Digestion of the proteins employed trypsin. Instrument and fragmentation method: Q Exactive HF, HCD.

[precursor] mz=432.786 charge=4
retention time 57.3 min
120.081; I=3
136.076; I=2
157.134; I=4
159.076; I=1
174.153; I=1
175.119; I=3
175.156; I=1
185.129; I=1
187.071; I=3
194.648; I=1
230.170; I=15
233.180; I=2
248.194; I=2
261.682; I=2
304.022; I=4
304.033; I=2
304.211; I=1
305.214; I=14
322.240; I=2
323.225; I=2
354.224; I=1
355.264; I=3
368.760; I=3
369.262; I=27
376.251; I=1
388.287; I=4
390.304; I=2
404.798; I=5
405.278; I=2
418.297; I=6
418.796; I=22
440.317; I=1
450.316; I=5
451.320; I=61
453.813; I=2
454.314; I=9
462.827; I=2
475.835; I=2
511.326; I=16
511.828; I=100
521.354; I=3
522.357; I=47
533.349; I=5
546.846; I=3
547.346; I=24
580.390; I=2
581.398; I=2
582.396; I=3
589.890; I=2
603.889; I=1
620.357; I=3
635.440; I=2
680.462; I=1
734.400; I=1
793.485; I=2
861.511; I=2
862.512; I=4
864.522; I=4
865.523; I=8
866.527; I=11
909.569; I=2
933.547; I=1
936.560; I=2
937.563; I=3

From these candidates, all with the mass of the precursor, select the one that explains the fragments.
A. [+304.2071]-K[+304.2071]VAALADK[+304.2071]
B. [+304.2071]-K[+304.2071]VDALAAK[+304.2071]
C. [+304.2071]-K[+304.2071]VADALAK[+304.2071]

C ([+304.2071]-K[+304.2071]VADALAK[+304.2071]). Matching the b and y ions to the spectrum gives 4 for A, 7 for B and 10 for C.

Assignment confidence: 99%
Peak annotations: 451.320 -> y1; 522.357 -> y2; 261.682 -> y2^2+; 635.440 -> y3; 369.262 -> b1^2+; 418.796 -> b2^2+; 454.314 -> b3^2+; 511.828 -> b4^2+; 547.346 -> b5^2+; 603.889 -> b6^2+; 157.134 -> int. AL-CO; 159.076 -> int. AD-CO; 185.129 -> int. AL; 187.071 -> int. AD; 305.214 -> intact tag